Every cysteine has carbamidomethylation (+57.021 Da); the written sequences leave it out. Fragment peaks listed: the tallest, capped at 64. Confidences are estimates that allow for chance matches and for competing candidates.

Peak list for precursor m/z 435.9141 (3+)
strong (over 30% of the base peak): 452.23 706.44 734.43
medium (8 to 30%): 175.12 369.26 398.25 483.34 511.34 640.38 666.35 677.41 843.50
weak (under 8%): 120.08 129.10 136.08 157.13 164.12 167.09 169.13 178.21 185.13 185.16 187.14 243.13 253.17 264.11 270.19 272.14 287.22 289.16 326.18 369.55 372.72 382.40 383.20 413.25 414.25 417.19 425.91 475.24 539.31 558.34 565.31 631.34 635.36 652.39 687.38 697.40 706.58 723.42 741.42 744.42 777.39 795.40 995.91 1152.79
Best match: RLQLETLYNR (99%)
Chemical formula: C57H96N18O17
Calculated mass: 1304.7201 Da
Matched intensity: 39%
Backbone bonds with an ion: 8 of 9
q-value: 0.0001
Precursor neutral mass: 1304.720 Da
Assignments: 175.12 (y1); 289.16 (y2); 452.23 (y3); 565.31 (y4); 666.35 (y5); 795.40 (y6); 270.19 (b2); 398.25 (b3); 511.34 (b4); 640.38 (b5); 741.42 (b6); 272.14 (y2-NH3); 777.39 (y6-H2O); 253.17 (b2-NH3); 723.42 (b6-H2O); 483.34 (a4); 136.08 (Imm-Y)

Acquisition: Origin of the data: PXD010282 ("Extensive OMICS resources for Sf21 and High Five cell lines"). Organisms in this study: Spodoptera frugiperda and Trichoplusia ni. Conditions of this sample: strain: High Five; material: cells; extract: tryptic peptides, high pH reversed-phase prefractionated; method: MaxQuant Andromeda peak list, HCD FTMS. Protease for the digest: trypsin. Fragments with a clear isotope pattern were recalculated as singly charged ions.